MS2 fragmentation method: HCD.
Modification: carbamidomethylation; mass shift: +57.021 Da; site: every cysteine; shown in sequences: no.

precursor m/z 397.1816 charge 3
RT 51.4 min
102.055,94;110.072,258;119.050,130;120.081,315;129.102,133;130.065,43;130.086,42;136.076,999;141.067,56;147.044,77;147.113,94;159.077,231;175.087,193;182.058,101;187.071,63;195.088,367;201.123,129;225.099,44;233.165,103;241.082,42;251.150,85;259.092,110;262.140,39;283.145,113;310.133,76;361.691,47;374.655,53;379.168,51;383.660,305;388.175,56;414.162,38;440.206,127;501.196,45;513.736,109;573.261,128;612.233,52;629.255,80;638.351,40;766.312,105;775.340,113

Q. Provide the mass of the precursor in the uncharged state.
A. With 1.00728 as the proton mass, (m/z − 1.00728) × 3 = 1188.523 Da.

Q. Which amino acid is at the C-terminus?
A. Glutamate (E)

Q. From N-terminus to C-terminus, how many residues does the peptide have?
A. The peptide is 9 residues long.

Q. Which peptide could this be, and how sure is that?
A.
* YFLHQSHEE, 99%

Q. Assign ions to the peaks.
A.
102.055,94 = imm. E;110.072,258 = imm. H;119.050,130 = ?;120.081,315 = imm. F;129.102,133 = ?;130.065,43 = ?;130.086,42 = ?;136.076,999 = imm. Y;141.067,56 = ?;147.044,77 = ?;147.113,94 = ?;159.077,231 = ?;175.087,193 = ?;182.058,101 = ?;187.071,63 = ?;195.088,367 = ?;201.123,129 = ?;225.099,44 = int. SH;233.165,103 = ?;241.082,42 = ?;251.150,85 = int. LH;259.092,110 = y2-H2O;262.140,39 = ?;283.145,113 = a2;310.133,76 = ?;361.691,47 = ?;374.655,53 = y6-H2O++;379.168,51 = ?;383.660,305 = y6++;388.175,56 = ?;414.162,38 = y3;440.206,127 = y7++;501.196,45 = y4;513.736,109 = y8++;573.261,128 = ?;612.233,52 = y5-NH3;629.255,80 = y5;638.351,40 = ?;766.312,105 = y6;775.340,113 = ?

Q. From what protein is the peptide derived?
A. Ferritin heavy chain (FTH1, P02794), residues 55 to 63.